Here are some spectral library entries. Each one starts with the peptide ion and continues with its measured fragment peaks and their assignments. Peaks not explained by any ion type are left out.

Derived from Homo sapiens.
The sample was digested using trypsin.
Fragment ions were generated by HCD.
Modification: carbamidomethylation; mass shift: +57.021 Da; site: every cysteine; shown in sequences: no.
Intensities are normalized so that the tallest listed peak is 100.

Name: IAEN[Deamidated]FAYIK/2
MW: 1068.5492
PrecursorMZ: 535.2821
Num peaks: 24
120.081 18 immonium F
129.103 20 y_1-H2O
130.087 11 y_1-NH3
136.076 15 immonium Y
147.113 17 y_1
157.134 100 a_2
173.093 7 internal-AE-CO
185.129 54 b_2
201.088 10 internal-AE
207.113 5 internal-AY-CO
235.108 16 internal-AY
260.197 21 y_2
263.103 8 internal-N[Deamidated]F
334.141 18 internal-N[Deamidated]FA
382.176 7 internal-FAY
423.260 24 y_3
463.184 6 internal-AEN[Deamidated]F
494.300 21 y_4
497.203 11 internal-N[Deamidated]FAY
641.368 40 y_5
756.395 35 y_6
867.428 18 y_7-H2O
885.439 40 y_7
956.478 45 y_8
Match confidence: firm, 99%

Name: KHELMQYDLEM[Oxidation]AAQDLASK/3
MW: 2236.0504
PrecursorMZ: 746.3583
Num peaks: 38
147.113 11 y_1
234.145 26 y_2
305.183 29 y_3
418.266 14 y_4
465.728 5 b_7 2+
475.735 14 y_9 2+
523.244 28 b_8 2+
533.297 28 y_5
540.262 5 y_10 2+
579.785 26 b_9 2+
588.286 19 y_11-NH3 2+
596.800 5 y_11 2+
639.321 13 b_5
644.307 64 b_10 2+
661.354 46 y_6
717.824 55 b_11 2+
725.027 16 p-CH4SO 3+
732.391 91 y_7
740.356 15 p-H2O 3+
740.687 41 p-NH3 3+
753.344 56 b_12 2+
767.385 9 b_6
788.868 21 b_13 2+
789.364 23 b_13 2+ isotope
803.427 100 y_8
852.889 8 b_14 2+
853.389 10 b_14 2+ isotope
910.405 11 b_15 2+
930.452 9 b_7
950.468 31 y_9
951.463 32 y_9 isotope
1002.460 10 b_17 2+
1002.963 22 b_17 2+ isotope
1045.473 21 b_8
1046.488 21 y_18-NH3 2+
1079.506 16 y_10
1158.561 18 b_9
1287.607 14 b_10
Match confidence: firm, 99%

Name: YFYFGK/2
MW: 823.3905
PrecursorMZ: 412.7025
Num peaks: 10
120.081 27 immonium F
129.102 8 y_1-H2O
130.086 5 y_1-NH3
136.076 100 immonium Y
204.135 34 y_2
283.145 81 a_2
311.139 13 b_2
351.203 12 y_3
514.267 63 y_4
661.335 28 y_5
Match confidence: good, 95%